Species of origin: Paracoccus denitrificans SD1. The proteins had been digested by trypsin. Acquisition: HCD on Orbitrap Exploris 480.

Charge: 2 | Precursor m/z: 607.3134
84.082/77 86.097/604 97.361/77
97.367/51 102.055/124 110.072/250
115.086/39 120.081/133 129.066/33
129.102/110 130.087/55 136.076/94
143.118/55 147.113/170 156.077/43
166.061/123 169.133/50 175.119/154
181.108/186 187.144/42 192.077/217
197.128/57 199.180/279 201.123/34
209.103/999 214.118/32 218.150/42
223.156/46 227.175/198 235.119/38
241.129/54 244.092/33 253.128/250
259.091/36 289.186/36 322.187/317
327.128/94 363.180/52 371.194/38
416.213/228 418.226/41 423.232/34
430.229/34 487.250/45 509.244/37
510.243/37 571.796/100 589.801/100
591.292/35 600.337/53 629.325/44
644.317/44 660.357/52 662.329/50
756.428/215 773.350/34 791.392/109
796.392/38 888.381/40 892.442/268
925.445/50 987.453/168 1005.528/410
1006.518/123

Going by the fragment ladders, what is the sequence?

Precursor (2+) at m/z 607.3134: neutral mass 1212.612 Da.

y series | from C-terminus | start H2O + H+ (19.018):
y1 147.113: +128.095 = K
y2 218.150: +71.037 = A
y3 289.186: +71.036 = A
y4 418.226: +129.040 = E
y6 660.357: +242.131 = a mass that would fit E + L/I, or K + N
y7 791.392: +131.035 = M
y8 892.442: +101.050 = T
y9 1005.528: +113.086 = L/I
Taking the last y ion from MH+ leaves 208.09 = a mass that would fit A + H

For the b series, read from the N-terminus and start from a proton (1.007):
b2 209.103: +208.096 = a mass that would fit A + H
b3 322.187: +113.084 = L/I
b4 423.232: +101.045 = T
b? 796.392: +373.160 = a gap (residues unknown)
b? 925.445: +129.053 = E
Delta (MH+ - H2O - last b): 270.16 = a mass that would fit N + R

What the steps support is [208.096 Da]LTM[242.131 Da]EAAK; they leave the rest open. I and L are not distinguished.

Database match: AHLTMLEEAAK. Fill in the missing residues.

The gap of 208.096 is AH, calculated 208.096.
The gap of 242.131 is LE, calculated 242.127.
Calculated mass 1212.617 Da; observed 1212.612 Da.

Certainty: very high
Assigned peaks:
209.10,b2+
86.10,immonium L/I
1005.53,y9+
322.19,b3+
892.44,y8+
110.07,immonium H
181.11,a2+
147.11,y1+
102.06,immonium E
129.10,y1-H2O+
791.39,y7+
571.80,y10++
84.08,immonium K-NH3
130.09,y1-NH3+
660.36,y6+
925.45,b8+
218.15,y2+
418.23,y4+
796.39,b7+
289.19,y3+
259.09,int EE
201.12,y2-NH3+
423.23,b4+